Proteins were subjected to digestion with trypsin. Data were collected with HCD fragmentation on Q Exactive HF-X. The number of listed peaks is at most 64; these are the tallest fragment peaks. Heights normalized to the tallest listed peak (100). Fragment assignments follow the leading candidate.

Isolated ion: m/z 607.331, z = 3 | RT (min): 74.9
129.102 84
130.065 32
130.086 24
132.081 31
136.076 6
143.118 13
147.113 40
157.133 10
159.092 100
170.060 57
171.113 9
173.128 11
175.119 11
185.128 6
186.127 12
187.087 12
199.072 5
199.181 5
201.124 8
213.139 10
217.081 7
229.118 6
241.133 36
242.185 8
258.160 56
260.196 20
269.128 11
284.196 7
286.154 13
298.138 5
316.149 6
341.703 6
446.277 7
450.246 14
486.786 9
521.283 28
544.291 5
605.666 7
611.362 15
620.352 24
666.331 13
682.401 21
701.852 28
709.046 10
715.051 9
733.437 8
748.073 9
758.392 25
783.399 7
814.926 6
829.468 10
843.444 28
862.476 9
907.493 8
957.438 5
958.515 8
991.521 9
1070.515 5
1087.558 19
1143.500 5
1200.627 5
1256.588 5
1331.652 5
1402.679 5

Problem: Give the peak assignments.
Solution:
* 175.119 = y1
* 450.246 = y3
* 521.283 = y4
* 620.352 = y5
* 733.437 = y6
* 862.476 = y7
* 991.521 = y8
* 611.362 = b5
* 682.401 = b6
* 341.703 = b6^2
* 829.468 = b7
* 958.515 = b8
* 1087.558 = b9
* 1200.627 = b10
* 286.154 = y2-NH3
* 1070.515 = b9-NH3
* 814.926 = b14-NH3^2
* 284.196 = int LVA

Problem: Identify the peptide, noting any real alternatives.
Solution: RLLNNAFEELVAFQR 99%

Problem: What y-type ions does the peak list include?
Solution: y1, y3, y4, y5, y6, y7 and y8.